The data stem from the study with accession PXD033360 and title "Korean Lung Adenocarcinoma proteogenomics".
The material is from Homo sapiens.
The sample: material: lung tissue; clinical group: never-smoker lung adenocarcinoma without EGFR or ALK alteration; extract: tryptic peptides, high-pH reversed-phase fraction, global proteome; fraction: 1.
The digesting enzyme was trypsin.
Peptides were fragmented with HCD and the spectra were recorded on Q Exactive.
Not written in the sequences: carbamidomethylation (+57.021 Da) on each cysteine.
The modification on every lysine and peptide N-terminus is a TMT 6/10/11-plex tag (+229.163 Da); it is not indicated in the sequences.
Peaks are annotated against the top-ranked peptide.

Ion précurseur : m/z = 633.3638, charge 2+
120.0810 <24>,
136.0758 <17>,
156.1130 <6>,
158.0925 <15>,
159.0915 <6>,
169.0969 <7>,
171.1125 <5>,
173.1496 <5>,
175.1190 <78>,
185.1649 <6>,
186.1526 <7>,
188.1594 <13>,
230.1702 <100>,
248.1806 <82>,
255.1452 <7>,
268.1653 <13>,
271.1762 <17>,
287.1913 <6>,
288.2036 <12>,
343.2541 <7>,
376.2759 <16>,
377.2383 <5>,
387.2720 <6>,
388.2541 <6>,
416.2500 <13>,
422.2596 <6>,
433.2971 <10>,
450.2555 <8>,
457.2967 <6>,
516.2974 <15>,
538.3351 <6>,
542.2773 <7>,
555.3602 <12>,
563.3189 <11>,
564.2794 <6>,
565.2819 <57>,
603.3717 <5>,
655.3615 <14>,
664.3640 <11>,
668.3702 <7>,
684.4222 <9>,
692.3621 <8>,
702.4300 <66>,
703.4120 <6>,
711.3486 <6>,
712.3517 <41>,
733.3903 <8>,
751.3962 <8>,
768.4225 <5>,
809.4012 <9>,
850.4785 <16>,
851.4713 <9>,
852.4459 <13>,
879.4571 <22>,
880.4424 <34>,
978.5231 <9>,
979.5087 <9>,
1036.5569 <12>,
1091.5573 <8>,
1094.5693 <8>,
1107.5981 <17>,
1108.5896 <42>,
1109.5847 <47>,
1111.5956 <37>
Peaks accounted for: imm F (120.0810); y1-NH3 (158.0925); imm W (159.0915); y1 (175.1190); tag ion (230.1702); y2-NH3 (271.1762); y2 (288.2036); y3 (387.2720); a1 (388.2541); b1 (416.2500); b2 (563.3189); b3 (664.3640); y6 (703.4120); b4-H2O (733.3903); b4 (751.3962); y7 (850.4785); b5 (879.4571); b6 (978.5231)
Putative peptide: WFTSQVIR
Posterior probability: 99%
PTMs: only the fixed ones | Theoretical neutral mass: 1264.7131 Da | Precursor error: -0.0 ppm | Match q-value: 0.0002 | Protein match: Cytoplasmic dynein 1 heavy chain 1 (DYNC1H1, Q14204) | Species: Homo sapiens